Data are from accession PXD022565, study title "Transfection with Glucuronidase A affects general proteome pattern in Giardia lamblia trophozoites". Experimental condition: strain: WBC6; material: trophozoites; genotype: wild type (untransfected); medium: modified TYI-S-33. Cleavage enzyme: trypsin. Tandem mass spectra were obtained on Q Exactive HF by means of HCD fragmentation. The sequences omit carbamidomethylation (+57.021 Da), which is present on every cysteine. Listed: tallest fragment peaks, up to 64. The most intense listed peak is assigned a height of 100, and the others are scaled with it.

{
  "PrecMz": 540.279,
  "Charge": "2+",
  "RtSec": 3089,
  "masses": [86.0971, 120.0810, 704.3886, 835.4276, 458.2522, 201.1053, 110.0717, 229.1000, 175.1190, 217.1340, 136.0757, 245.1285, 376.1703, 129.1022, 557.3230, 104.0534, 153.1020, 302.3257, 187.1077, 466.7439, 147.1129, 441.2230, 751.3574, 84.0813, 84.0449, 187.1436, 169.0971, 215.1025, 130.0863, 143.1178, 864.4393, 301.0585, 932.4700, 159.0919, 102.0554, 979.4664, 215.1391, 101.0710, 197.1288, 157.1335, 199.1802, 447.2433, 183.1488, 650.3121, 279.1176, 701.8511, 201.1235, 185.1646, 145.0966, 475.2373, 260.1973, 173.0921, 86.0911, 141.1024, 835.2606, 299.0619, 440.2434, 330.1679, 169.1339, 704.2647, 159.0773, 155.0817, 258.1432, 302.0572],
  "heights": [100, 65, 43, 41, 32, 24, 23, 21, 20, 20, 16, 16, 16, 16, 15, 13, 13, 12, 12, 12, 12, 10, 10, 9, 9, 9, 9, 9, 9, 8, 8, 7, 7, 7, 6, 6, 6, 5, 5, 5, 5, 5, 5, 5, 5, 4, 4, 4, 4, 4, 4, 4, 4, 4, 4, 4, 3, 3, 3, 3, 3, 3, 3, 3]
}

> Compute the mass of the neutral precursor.
Using (m/z − 1.00728) × 2, the mass is 1078.543 Da.

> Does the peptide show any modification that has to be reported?
No, none.

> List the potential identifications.
#1 FPMFVPWR, probability 0.99

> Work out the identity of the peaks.
- immonium M, 104.0534
- immonium F, 120.0810
- immonium W, 159.0919
- int(VP-CO), 169.1339
- y1, 175.1190
- int(VP), 197.1288
- int(PM-CO), 201.1053
- a2, 217.1340
- int(PM), 229.1000
- b2, 245.1285
- int(MF), 279.1176
- b3, 376.1703
- y3-H2O, 440.2434
- y3-NH3, 441.2230
- y3, 458.2522
- y7^2, 466.7439
- int(PMFV), 475.2373
- y4, 557.3230
- y5, 704.3886
- y6, 835.4276

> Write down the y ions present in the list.
y1, y3, y4, y5, y6 and y7.

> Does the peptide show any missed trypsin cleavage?
Missed sites: 0.

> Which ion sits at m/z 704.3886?
The ion y5 gives the peak at m/z 704.3886; it corresponds to the last 5 residues (FVPWR), charge 1+.

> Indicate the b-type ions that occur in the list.
b2 and b3.